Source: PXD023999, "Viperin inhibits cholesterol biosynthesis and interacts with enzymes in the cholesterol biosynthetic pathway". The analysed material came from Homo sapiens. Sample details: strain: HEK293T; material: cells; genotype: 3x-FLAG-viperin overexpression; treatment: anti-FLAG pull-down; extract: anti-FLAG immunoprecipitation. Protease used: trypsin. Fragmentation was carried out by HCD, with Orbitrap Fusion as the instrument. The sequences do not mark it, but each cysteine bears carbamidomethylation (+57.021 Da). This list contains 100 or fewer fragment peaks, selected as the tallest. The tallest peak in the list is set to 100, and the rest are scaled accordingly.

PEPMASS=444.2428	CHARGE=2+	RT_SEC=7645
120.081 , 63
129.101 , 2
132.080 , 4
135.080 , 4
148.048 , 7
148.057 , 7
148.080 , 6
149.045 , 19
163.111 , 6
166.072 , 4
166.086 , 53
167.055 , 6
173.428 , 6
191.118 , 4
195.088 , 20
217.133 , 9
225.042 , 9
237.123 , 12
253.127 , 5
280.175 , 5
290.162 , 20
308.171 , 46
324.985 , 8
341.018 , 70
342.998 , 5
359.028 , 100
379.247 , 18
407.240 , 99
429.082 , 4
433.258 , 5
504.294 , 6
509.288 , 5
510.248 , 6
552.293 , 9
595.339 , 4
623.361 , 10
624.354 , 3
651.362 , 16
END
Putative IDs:
* HGLVPFAF [0.99]
Modifications: none
Elemental formula: C45H62N10O9
Monoisotopic mass: 886.4701 Da
Cleavages seen: 6 of 7
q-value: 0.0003
From protein: Serine/arginine-rich splicing factor 9 (SRSF9, Q13242)
Location: 49-56
Protein's organism: Homo sapiens
Observed mass: 886.471 Da
Specificity: one end was not made by the enzyme
Residues whose order the peaks leave open: H1-G2
What each peak is: immonium F = 120.08; y(1) = 166.09; b(2) = 195.09; y(2) = 237.12; a(3) = 280.18; b(3)-18 = 290.16; b(3) = 308.17; a(4) = 379.25; b(4) = 407.24; b(5) = 504.29; b(6) = 651.36